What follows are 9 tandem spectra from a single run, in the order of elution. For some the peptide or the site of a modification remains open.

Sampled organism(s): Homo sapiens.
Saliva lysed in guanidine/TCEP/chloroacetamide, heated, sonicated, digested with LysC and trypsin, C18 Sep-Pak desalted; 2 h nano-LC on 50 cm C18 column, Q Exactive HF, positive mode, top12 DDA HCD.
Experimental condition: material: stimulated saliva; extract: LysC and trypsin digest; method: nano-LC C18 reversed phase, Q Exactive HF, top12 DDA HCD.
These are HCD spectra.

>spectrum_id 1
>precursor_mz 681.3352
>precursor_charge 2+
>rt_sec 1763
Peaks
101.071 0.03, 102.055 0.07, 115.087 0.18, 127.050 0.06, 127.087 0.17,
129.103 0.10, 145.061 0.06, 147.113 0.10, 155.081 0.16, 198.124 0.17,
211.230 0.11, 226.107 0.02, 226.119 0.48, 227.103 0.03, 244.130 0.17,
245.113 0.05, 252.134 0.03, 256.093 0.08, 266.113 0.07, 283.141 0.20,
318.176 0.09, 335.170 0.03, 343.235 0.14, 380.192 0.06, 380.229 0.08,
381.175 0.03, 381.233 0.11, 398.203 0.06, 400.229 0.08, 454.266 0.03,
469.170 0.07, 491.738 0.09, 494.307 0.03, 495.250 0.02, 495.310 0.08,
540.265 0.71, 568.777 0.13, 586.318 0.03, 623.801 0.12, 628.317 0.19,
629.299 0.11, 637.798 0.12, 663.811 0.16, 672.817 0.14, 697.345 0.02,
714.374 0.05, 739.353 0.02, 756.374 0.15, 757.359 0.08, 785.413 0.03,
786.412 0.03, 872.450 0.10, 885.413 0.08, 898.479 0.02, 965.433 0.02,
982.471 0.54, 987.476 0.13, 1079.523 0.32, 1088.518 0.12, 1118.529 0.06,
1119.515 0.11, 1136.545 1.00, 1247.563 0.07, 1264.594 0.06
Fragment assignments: 244.13 -> y2 +PQ; 400.23 -> y3 +R; 628.32 -> y6 +GGN; 756.37 -> y7 +Q; 885.41 -> y8 +Q[Deamidated]; 982.47 -> y9 +P; 491.74 -> y9²⁺; 1079.52 -> y10 +P; 540.27 -> y10²⁺; 1136.55 -> y11 +G; 568.78 -> y11²⁺; 1264.59 -> y12 +Q; 226.12 -> b2 +PQ; 283.14 -> b3 +G; 380.19 -> b4 +P; 1118.53 -> b11; 227.10 -> y2-NH3; 739.35 -> y7-NH3; 965.43 -> y9-NH3; 1119.52 -> y11-NH3; 1247.56 -> y12-NH3; 266.11 -> b3-NH3; 198.12 -> a2; 672.82 -> prec-NH3²⁺; 127.09 -> internal-GP-CO; 155.08 -> internal-GP; 252.13 -> internal-GPP; 381.18 -> internal-GPPQ[Deamidated]; 101.07 -> imm Q
Candidate: PQGPPQ[Deamidated]QGGNRPQ (0.65) or PQGPPQQ[Deamidated]GGNRPQ (0.25) or PQGPPQQGGN[Deamidated]RPQ (0.10)
Too few site-determining ions to place the modification firmly.

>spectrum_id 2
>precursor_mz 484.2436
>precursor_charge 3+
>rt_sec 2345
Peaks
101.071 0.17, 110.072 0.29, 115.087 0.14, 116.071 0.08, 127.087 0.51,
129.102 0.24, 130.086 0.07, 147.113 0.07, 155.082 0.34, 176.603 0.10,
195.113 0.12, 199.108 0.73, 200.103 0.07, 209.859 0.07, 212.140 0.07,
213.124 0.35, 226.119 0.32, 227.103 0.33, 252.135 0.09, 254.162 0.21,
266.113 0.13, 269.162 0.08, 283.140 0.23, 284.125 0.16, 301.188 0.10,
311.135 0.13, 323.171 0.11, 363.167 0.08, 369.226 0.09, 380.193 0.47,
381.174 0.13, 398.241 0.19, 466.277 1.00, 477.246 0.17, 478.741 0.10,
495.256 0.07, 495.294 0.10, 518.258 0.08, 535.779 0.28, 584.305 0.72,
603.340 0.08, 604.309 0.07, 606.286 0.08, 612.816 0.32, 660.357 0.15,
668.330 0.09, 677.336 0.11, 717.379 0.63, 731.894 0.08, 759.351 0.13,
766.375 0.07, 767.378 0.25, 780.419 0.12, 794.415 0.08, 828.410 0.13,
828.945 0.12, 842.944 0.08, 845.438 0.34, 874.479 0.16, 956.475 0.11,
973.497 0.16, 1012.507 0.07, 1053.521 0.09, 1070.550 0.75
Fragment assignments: 116.07 -> y1 +P; 213.12 -> y2 +P; 369.23 -> y3 +R; 466.28 -> y4 +P; 603.34 -> y5 +H; 660.36 -> y6 +G; 717.38 -> y7 +G; 845.44 -> y8 +Q; 973.50 -> y9 +Q; 1070.55 -> y10 +P; 535.78 -> y10²⁺; 584.31 -> y11²⁺ +P; 612.82 -> y12²⁺ +G; 677.34 -> y13²⁺ +Q[Deamidated]; 227.10 -> b2 +PQ[Deamidated]; 284.13 -> b3 +G; 381.17 -> b4 +P; 606.29 -> b6 +PQ; 668.33 -> b13²⁺; 195.11 -> y2-H2O; 176.60 -> y3-NH3²⁺; 828.41 -> y8-NH3; 956.48 -> y9-NH3; 478.74 -> y9-NH3²⁺; 1053.52 -> y10-NH3; 266.11 -> b3-H2O; 363.17 -> b4-H2O; 199.11 -> a2; 127.09 -> internal-GP-CO; 155.08 -> internal-GP; 226.12 -> internal-PQ; 252.14 -> internal-GPP; 254.16 -> internal-PR; 323.17 -> internal-PPQ; 380.19 -> internal-GPPQ; 101.07 -> imm Q; 110.07 -> imm H
Candidate: PQ[Deamidated]GPPQQGGHPRPP (0.99)
Error: -1.6 ppm
Bond coverage: 13 of 13

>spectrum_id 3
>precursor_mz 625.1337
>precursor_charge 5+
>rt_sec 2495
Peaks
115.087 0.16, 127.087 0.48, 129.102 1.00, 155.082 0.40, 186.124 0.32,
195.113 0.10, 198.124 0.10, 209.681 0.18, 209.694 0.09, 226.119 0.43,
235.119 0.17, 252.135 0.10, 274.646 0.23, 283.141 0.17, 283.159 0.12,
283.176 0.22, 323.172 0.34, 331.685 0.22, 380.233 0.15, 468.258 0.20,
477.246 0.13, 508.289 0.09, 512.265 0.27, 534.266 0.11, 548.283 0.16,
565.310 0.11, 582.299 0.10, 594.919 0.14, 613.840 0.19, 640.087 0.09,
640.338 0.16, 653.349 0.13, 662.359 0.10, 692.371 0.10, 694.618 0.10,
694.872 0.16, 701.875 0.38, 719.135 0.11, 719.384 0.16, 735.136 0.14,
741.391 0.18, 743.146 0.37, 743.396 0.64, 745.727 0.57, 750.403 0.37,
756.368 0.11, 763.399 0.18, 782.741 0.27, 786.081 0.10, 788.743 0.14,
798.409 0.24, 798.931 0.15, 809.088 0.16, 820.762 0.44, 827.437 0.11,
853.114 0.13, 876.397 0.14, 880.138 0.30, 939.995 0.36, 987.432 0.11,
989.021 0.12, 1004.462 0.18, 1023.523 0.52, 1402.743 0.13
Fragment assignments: 741.39 -> y8; 798.41 -> y9 +G; 1023.52 -> y11 +PQ; 512.27 -> y11²⁺; 653.35 -> y14²⁺ +PGK; 1402.74 -> y15 +P; 701.88 -> y15²⁺; 750.40 -> y16²⁺ +P; 798.93 -> y17²⁺ +P; 827.44 -> y18²⁺ +G; 940.00 -> y20²⁺ +PQ; 745.73 -> y24³⁺; 820.76 -> y26³⁺ +PQ; 853.11 -> y27³⁺ +P; 186.12 -> b2 +GK; 283.18 -> b3 +P; 468.26 -> b5 +QG; 565.31 -> b6 +P; 283.16 -> b6²⁺; 662.36 -> b7 +P; 331.69 -> b7²⁺; 763.40 -> b16²⁺; 129.10 -> y1-H2O; 226.12 -> b5-NH3²⁺; 548.28 -> b6-NH3; 274.65 -> b6-NH3²⁺; 323.17 -> b7-NH3²⁺; 127.09 -> internal-GP-CO; 155.08 -> internal-GP; 195.11 -> internal-PP; 252.14 -> internal-GPP; 283.14 -> internal-PQG; 477.25 -> internal-PQGPP; 508.29 -> internal-PGKPQ; 534.27 -> internal-PPPQGG; 582.30 -> internal-PQGGNK
Candidate: GKPQGPPPQGGNKPQGPPPPGKPQGPPAQGGSK (0.90)
Error: +3.3 ppm
Bond coverage: 15 of 32

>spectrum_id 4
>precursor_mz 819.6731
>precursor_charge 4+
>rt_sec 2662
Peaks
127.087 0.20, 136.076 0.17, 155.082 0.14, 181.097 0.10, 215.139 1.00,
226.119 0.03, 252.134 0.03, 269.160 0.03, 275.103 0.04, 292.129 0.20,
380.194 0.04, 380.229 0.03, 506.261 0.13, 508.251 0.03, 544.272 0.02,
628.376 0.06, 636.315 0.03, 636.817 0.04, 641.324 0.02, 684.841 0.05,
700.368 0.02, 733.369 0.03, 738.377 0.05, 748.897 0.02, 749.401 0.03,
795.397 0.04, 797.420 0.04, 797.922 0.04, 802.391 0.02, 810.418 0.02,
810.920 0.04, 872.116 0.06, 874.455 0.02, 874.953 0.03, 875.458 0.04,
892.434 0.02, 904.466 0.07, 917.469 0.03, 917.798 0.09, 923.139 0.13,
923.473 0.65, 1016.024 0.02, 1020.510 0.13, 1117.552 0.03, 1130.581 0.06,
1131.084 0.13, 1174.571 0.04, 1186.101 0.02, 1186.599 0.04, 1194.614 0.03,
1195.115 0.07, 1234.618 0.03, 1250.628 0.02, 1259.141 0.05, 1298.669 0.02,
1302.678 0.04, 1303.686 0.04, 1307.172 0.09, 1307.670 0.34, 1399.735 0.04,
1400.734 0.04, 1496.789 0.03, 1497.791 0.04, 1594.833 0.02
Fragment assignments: 544.27 -> y5; 641.32 -> y6 +P; 738.38 -> y7 +P; 795.40 -> y8 +G; 1020.51 -> y10 +PQ; 1302.68 -> y13 +PGK; 1399.74 -> y14 +P; 700.37 -> y14²⁺; 1496.79 -> y15 +P; 748.90 -> y15²⁺; 797.42 -> y16²⁺ +P; 1194.61 -> y24²⁺; 1307.17 -> y26²⁺ +PQ; 923.14 -> y28³⁺ +GP; 155.08 -> b2 +PG; 380.23 -> b4 +KP; 1186.10 -> y24-NH3²⁺; 127.09 -> a2; 252.13 -> internal-GPP; 380.19 -> internal-GPPQ; 508.25 -> internal-PPQQG; 749.40 -> y15²⁺ M+1; 797.92 -> y16²⁺ M+1; 1186.60 -> y24-NH3²⁺ M+1; 1195.12 -> y24²⁺ M+1; 1303.69 -> y13 M+1; 1400.73 -> y14 M+1; 1497.79 -> y15 M+1
Candidate: PGKPQ[Deamidated]GPPQQGGNRPQGPPPPGKPQGPPPQGDK (0.30) or PGKPQGPPQ[Deamidated]QGGNRPQGPPPPGKPQGPPPQGDK (0.30) or PGKPQGPPQQ[Deamidated]GGNRPQGPPPPGKPQGPPPQGDK (0.15) or PGKPQGPPQQGGNRPQGPPPPGKPQGPPPQGDK picked at isotope +1 (0.10)

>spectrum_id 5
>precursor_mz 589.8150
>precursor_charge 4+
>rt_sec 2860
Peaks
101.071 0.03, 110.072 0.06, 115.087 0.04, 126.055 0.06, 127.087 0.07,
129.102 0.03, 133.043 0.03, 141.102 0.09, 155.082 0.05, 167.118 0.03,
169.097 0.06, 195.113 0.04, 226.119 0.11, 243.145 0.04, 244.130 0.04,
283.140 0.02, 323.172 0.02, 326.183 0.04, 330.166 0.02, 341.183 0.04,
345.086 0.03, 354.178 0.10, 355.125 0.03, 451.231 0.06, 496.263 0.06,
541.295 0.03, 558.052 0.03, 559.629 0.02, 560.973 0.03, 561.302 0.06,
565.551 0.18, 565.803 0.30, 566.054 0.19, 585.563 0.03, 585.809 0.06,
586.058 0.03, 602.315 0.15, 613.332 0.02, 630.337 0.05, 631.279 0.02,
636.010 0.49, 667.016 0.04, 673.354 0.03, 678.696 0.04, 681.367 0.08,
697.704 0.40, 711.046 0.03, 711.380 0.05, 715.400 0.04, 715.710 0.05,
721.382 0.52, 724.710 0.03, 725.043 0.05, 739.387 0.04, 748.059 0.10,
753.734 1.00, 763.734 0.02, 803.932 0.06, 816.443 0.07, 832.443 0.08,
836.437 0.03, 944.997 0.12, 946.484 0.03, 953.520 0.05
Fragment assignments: 244.13 -> y2 +PQ; 341.18 -> y3 +P; 681.37 -> y6 +PSR; 715.40 -> y13²⁺; 560.97 -> y16³⁺ +GPP; 953.52 -> y18²⁺ +PQ; 636.01 -> y18³⁺; 678.70 -> y19³⁺ +Q; 697.70 -> y20³⁺ +G; 721.38 -> y21³⁺ +A; 753.73 -> y22³⁺ +P; 565.55 -> y22⁴⁺; 195.11 -> b2 +PP; 323.17 -> b4 +AG; 451.23 -> b5 +Q; 226.12 -> y2-H2O; 803.93 -> y15-NH3²⁺; 832.44 -> y16-NH3²⁺; 945.00 -> y18-NH3²⁺; 630.34 -> b13-H2O²⁺; 167.12 -> a2; 585.56 -> prec-NH3⁴⁺; 127.09 -> internal-GP-CO; 141.10 -> internal-PA-CO; 155.08 -> internal-GP; 169.10 -> internal-PA; 283.14 -> internal-GQP; 354.18 -> internal-QPQ; 496.26 -> internal-PQGGR; 101.07 -> imm Q; 561.30 -> y16³⁺ M+1; 565.80 -> y22⁴⁺ M+1; 566.05 -> y22⁴⁺ M+2; 585.81 -> prec-NH3⁴⁺ M+1; 586.06 -> prec-NH3⁴⁺ M+2
Candidate: PPAGQPQGPPRPPQGGRPSRPPQ (0.90)
Error: +0.0 ppm
Bond coverage: 10 of 22

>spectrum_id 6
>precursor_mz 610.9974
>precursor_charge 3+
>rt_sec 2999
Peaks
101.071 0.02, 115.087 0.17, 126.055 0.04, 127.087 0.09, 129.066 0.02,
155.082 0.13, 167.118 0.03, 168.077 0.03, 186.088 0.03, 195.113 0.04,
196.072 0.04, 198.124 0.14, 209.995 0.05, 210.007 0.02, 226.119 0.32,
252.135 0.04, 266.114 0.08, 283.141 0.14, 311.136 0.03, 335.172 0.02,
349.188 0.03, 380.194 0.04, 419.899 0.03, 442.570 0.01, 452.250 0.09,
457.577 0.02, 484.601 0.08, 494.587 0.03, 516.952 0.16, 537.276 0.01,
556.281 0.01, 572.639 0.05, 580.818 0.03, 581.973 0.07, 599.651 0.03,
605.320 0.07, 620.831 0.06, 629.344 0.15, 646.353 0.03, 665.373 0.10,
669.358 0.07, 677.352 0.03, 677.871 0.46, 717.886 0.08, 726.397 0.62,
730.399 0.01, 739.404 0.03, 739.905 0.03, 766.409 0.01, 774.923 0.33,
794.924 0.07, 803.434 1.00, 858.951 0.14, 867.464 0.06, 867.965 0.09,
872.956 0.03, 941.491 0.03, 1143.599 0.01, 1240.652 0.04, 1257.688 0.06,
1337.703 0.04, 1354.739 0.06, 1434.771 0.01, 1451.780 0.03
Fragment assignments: 665.37 -> y6; 580.82 -> y11²⁺; 1257.69 -> y12 +P; 629.34 -> y12²⁺; 1354.74 -> y13 +P; 677.87 -> y13²⁺; 1451.78 -> y14 +P; 726.40 -> y14²⁺; 774.92 -> y15²⁺ +P; 516.95 -> y15³⁺; 803.43 -> y16²⁺ +G; 867.46 -> y17²⁺ +Q; 226.12 -> b2 +PQ; 283.14 -> b3 +G; 380.19 -> b4 +P; 129.07 -> y1-H2O; 1143.60 -> y11-NH3; 1240.65 -> y12-NH3; 620.83 -> y12-NH3²⁺; 1337.70 -> y13-NH3; 669.36 -> y13-NH3²⁺; 1434.77 -> y14-NH3; 717.89 -> y14-NH3²⁺; 766.41 -> y15-NH3²⁺; 794.92 -> y16-NH3²⁺; 858.95 -> y17-NH3²⁺; 266.11 -> b3-NH3; 198.12 -> a2; 605.32 -> prec-NH3³⁺; 127.09 -> internal-GP-CO; 155.08 -> internal-GP; 167.12 -> internal-PP-CO; 186.09 -> internal-QG; 195.11 -> internal-PP; 252.14 -> internal-GPP; 349.19 -> internal-GPPP; 101.07 -> imm Q; 867.97 -> y17²⁺ M+1
Candidate: PQGPPPPPQGGRPPRPAQ (0.90)
Error: +3.0 ppm
Bond coverage: 8 of 17

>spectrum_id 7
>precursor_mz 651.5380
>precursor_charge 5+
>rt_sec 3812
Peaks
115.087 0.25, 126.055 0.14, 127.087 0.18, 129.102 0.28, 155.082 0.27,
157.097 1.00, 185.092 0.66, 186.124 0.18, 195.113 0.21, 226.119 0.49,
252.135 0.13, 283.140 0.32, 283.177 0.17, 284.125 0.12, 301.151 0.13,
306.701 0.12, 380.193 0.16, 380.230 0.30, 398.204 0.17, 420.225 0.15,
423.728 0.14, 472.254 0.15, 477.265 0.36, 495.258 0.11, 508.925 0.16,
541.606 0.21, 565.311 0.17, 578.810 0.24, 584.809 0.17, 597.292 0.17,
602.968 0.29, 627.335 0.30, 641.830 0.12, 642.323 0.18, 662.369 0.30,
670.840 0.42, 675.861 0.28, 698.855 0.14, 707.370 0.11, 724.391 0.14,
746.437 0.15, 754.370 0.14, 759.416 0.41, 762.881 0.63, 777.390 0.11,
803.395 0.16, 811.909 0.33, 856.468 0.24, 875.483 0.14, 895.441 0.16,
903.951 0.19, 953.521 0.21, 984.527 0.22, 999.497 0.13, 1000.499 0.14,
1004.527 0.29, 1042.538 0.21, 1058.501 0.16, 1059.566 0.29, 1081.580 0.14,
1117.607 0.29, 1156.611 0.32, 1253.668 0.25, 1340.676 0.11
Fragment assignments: 301.15 -> y3 +PQG; 398.20 -> y4 +P; 495.26 -> y5 +P; 777.39 -> y8 +PQG; 1059.57 -> y11 +PGK; 1156.61 -> y12 +P; 578.81 -> y12²⁺; 1253.67 -> y13 +P; 627.34 -> y13²⁺; 675.86 -> y14²⁺ +P; 724.39 -> y15²⁺ +P; 185.09 -> b2 +SP; 423.73 -> b9²⁺; 472.25 -> b10²⁺ +P; 584.81 -> b12²⁺ +PQ; 641.83 -> b14²⁺ +GG; 698.86 -> b15²⁺ +N; 762.88 -> b16²⁺ +Q; 903.95 -> b19²⁺ +PQG; 283.14 -> y3-H2O; 284.13 -> y3-NH3; 380.19 -> y4-H2O; 1042.54 -> y11-NH3; 754.37 -> b16-NH3²⁺; 895.44 -> b19-NH3²⁺; 157.10 -> a2; 127.09 -> internal-PG-CO; 155.08 -> internal-PG; 186.12 -> internal-GK; 195.11 -> internal-PP; 226.12 -> internal-PQ; 252.14 -> internal-PPG; 283.18 -> internal-PGK; 380.23 -> internal-PPGK; 420.23 -> internal-PPPQ; 565.31 -> internal-PGKPQG
Candidate: SPPGKPQGPPPQGGNQPQGPPPPPGKPQGPPPQG (0.90)
Error: +3.3 ppm
Bond coverage: 16 of 33

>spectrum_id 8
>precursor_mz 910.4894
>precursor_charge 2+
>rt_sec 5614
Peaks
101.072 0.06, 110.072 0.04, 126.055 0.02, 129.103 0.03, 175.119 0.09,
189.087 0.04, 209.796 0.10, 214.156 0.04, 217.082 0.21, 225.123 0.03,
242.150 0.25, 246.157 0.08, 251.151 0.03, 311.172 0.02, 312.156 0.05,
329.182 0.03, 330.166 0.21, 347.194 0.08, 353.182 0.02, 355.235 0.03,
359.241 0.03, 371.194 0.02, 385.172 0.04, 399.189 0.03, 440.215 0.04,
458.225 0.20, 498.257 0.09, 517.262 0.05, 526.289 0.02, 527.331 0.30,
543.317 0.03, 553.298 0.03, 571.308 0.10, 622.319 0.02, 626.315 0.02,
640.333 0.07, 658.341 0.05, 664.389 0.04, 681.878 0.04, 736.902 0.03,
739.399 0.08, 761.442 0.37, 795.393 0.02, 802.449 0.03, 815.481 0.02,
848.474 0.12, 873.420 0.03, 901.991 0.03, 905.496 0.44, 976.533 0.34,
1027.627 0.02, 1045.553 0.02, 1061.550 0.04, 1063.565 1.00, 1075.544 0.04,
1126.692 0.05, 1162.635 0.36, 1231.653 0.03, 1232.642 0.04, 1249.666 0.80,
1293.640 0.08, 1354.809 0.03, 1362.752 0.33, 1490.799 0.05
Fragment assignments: 175.12 -> y1 +R; 246.16 -> y2 +A; 359.24 -> y3 +I; 527.33 -> y5 +PA; 664.39 -> y6 +H; 761.44 -> y7 +P; 848.47 -> y8 +S; 905.50 -> y9 +G; 976.53 -> y10 +A; 1063.57 -> y11 +S; 1162.64 -> y12 +V; 1249.67 -> y13 +S; 1362.75 -> y14 +L; 681.88 -> y14²⁺; 1490.80 -> y15 +Q; 802.45 -> y16²⁺ +L; 217.08 -> b2 +SE; 330.17 -> b3 +L; 458.23 -> b4 +Q; 571.31 -> b5 +L; 658.34 -> b6 +S; 1293.64 -> b13; 1045.55 -> y11-H2O; 1231.65 -> y13-H2O; 1232.64 -> y13-NH3; 736.90 -> y15-H2O²⁺; 312.16 -> b3-H2O; 440.22 -> b4-H2O; 553.30 -> b5-H2O; 640.33 -> b6-H2O; 739.40 -> b7-H2O; 189.09 -> a2; 543.32 -> a5; 214.16 -> internal-LQ-CO; 242.15 -> internal-LQ; 311.17 -> internal-QLS-H2O; 329.18 -> internal-QLS; 353.18 -> internal-ELQ-H2O; 355.24 -> internal-LQL; 371.19 -> internal-ELQ; 101.07 -> imm Q; 110.07 -> imm H
Candidate: SELQLSVSAGSPHPAIAR (0.99)
Error: +3.0 ppm
Bond coverage: 15 of 17

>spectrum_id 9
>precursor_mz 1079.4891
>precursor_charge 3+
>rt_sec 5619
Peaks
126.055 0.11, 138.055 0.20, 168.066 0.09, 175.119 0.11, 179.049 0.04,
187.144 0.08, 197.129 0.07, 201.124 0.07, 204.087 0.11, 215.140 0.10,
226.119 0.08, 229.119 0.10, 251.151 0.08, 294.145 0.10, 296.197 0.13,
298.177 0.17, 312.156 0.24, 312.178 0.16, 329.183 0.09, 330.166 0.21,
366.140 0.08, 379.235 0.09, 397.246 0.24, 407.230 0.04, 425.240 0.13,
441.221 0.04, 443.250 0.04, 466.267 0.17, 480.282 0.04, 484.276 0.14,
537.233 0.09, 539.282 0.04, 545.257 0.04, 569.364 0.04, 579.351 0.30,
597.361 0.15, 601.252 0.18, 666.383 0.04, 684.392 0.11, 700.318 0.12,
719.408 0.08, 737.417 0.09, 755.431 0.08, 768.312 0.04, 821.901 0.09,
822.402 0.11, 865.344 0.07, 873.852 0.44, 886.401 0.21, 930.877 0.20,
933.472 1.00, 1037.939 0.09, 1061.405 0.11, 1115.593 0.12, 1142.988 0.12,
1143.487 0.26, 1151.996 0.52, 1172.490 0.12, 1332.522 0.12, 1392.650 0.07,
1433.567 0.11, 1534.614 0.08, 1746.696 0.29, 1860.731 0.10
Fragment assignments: 175.12 -> y1 +R; 312.18 -> y2 +H; 441.22 -> y3 +E; 601.25 -> y4 +C[Carbamidomethyl]; 700.32 -> y5 +V; 886.40 -> y6 +W; 1172.49 -> y9 +GND; 1332.52 -> y10 +C[Carbamidomethyl]; 1433.57 -> y11 +T; 1534.61 -> y12 +T; 1746.70 -> y14 +PD; 873.85 -> y14²⁺; 1860.73 -> y15 +N; 930.88 -> y15²⁺; 1037.94 -> y17²⁺ +TI; 1152.00 -> y19²⁺ +EV; 865.34 -> y14-NH3²⁺; 1142.99 -> y19-H2O²⁺; 1143.49 -> y19-NH3²⁺; 312.16 -> internal-EVT-H2O; 329.18 -> internal-TIN; 330.17 -> internal-EVT; 443.25 -> internal-EVTI
Candidate: PPNNNGVIKEVTINPDTTC[Carbamidomethyl]GNDWVC[Carbamidomethyl]EHR (0.90)
Error: -9.9 ppm
Bond coverage: 14 of 27